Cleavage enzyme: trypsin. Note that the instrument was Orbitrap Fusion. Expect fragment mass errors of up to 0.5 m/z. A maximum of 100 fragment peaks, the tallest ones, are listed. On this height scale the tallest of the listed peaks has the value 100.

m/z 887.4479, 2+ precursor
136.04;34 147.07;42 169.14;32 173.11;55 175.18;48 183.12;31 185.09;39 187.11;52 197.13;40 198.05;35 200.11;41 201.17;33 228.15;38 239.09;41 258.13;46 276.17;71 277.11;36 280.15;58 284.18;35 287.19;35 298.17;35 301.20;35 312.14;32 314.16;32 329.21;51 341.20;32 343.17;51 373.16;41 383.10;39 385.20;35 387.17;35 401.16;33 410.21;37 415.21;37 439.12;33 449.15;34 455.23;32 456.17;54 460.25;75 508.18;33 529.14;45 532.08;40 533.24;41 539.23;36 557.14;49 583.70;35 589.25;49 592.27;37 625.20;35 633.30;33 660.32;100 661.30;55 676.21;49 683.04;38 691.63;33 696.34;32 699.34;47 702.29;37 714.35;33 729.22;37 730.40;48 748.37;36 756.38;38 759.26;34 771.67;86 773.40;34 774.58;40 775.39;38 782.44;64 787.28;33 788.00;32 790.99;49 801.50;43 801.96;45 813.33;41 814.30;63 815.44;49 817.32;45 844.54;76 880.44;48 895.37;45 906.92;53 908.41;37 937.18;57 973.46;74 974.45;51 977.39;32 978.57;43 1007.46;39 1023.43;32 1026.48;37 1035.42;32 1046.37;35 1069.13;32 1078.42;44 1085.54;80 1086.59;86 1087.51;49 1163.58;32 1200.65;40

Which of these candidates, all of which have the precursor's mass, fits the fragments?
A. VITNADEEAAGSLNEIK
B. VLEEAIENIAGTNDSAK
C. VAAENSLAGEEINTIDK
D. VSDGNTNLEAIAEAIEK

(D)
The counts of b and y ions that match are 3 for A, 2 for B, 5 for C and 12 for D.

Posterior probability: 0.99
Ion assignments: 147.07 [y1], 276.17 [y2], 460.25 [y4], 589.25 [y5], 660.32 [y6], 773.40 [y7], 844.54 [y8], 973.46 [y9], 1086.59 [y10], 1200.65 [y11], 187.11 [b2], 456.17 [b5-NH3], 661.30 [y6 iso1], 974.45 [y9 iso1], 1087.51 [y10 iso1]